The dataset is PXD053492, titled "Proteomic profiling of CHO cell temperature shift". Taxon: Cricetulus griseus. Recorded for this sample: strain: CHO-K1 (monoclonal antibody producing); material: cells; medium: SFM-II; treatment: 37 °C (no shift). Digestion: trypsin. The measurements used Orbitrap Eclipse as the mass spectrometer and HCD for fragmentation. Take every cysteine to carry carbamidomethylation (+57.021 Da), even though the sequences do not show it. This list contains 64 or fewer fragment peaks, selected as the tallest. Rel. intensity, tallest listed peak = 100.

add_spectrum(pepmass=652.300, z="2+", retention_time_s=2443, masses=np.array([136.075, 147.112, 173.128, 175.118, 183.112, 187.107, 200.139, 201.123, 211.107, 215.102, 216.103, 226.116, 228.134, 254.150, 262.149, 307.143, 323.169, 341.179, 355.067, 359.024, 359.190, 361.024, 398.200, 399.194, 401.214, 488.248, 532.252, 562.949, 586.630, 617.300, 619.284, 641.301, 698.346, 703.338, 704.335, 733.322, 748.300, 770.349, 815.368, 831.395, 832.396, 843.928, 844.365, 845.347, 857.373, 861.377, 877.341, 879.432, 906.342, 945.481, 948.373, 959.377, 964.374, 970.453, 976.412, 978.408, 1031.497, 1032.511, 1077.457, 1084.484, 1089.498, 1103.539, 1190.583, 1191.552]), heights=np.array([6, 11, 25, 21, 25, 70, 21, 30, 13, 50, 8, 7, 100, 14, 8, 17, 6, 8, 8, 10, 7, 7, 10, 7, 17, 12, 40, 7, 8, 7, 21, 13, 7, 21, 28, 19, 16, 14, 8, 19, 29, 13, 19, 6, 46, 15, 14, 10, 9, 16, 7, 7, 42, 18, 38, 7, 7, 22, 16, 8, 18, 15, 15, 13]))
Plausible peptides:
1. DVLDQNSPQCK (0.99)
Modified residues: only the fixed ones
Formula: C52H86N16O21S
Calculated mass: 1302.5874 Da
Intensity explained: 29%
Backbone bonds with an ion: 8 of 10
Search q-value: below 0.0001
Measured neutral mass: 1302.585 Da
Residues whose order the peaks leave open: D1-V2, P8-Q9
What each peak is: 187.107: a2; 215.102: b2; 532.252: y4; 976.412: y8; 619.284: y5; 733.322: y6; 844.365: y7-NH3; 1089.498: y9; 307.143: y2; 861.377: y7; 147.112: y1; 216.103: b2 M+1; 959.377: y8-NH3
Probably mixed in: ISASLQSQSPER (2+, m/z 651.83): 175.118: y1; 201.123: b2; 359.190: b4; 401.214: y3; 488.248: y4; 703.338: y6; 831.395: y7